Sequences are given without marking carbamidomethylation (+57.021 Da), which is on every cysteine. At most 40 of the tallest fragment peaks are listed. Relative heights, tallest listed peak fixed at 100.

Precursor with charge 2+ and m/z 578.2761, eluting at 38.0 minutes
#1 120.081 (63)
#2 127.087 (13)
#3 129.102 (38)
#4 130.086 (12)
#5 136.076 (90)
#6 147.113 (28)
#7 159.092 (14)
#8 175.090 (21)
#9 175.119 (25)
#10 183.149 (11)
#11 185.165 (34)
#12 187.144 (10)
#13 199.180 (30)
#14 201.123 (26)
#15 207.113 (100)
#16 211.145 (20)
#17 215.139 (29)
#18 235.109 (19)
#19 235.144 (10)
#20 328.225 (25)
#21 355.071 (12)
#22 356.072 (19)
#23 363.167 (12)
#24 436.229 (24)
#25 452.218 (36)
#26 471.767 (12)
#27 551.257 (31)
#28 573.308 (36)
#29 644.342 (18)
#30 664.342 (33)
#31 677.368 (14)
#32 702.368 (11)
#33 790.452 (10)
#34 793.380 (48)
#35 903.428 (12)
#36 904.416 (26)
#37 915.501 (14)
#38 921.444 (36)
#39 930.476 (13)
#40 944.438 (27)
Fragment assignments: y_1 = 175.12 | y_3 = 436.23 | y_4 = 551.26 | y_5 = 664.34 | y_6 = 793.38 | y_7 = 921.44 | b_2 = 235.11 | b_3 = 363.17 | y_7-H2O = 903.43 | y_7-NH3 = 904.42 | y_7-H2O(2+) = 452.22 | a_2 = 207.11 | F immonium = 120.08
Putative peptide: SFQEIDNFR
ID confidence: 99%
Elemental formula: C51H74N14O17
Backbone bonds with an ion: 6 of 8
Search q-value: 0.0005
Order taken from the database: S1-F2, N7-F8

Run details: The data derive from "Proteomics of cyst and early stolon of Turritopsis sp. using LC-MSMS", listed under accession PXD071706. Experimental condition: organism: Turritopsis sp; material: cyst; treatment: mechanical injury. Digestion was done with trypsin. Peptides were fragmented with HCD and the spectra were recorded on LTQ Orbitrap.